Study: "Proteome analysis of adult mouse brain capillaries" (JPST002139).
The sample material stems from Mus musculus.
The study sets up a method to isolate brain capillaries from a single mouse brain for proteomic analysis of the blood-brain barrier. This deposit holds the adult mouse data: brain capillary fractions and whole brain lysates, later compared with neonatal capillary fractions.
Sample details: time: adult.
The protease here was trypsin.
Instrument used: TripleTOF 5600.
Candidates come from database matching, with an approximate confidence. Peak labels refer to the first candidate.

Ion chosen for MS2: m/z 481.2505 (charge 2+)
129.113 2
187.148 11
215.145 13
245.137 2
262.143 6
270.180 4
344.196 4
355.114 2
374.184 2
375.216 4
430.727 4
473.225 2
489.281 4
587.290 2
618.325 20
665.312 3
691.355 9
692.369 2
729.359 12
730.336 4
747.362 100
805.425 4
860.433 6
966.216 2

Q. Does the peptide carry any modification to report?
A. No, there is none to report.

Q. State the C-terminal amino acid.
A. That is arginine (R).

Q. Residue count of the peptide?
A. Length: 8 residues.

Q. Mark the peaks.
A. 489.28: y4, 618.33: y5 +E, 747.36: y6 +E, 374.18: y6^2, 860.43: y7 +L, 430.73: y7^2, 473.23: b4, 729.36: y6-H2O, 730.34: y6-NH3, 129.11: immonium R

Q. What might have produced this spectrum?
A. TLEENLSR (confidence 0.99)